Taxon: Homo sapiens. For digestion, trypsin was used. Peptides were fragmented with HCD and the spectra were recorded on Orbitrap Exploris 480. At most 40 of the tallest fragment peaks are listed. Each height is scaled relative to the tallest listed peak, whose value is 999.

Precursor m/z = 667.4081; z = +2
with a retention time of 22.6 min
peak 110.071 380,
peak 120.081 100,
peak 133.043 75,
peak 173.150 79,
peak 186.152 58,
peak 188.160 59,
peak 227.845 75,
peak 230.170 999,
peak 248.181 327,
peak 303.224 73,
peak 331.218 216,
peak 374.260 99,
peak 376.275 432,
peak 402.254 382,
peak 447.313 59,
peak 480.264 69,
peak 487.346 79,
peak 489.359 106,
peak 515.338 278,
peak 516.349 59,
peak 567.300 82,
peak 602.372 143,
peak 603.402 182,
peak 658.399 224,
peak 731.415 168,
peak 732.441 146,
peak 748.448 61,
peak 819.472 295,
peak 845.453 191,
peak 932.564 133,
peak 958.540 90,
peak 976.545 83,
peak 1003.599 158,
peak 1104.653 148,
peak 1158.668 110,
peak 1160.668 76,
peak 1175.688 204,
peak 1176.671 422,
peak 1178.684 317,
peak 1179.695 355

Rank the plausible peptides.
[TMT6plex]-TAISENLK[TMT6plex]
Certainty: 0.99

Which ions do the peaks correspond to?
230.170 [whole tag], 303.224 [a1], 331.218 [b1], 374.260 [a2], 376.275 [y1], 402.254 [b2], 487.346 [a3], 489.359 [y2], 515.338 [b3], 602.372 [b4], 603.402 [y3], 658.399 [precursor-H2O²⁺], 731.415 [b5], 732.441 [y4], 819.472 [y5], 845.453 [b6], 932.564 [y6], 958.540 [b7], 1003.599 [y7]

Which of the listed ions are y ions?
y1, y2, y3, y4, y5, y6 and y7.

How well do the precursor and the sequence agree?
The error is -0.2 ppm, given a calculated m/z of 667.4082.

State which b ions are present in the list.
b1, b2, b3, b4, b5, b6 and b7.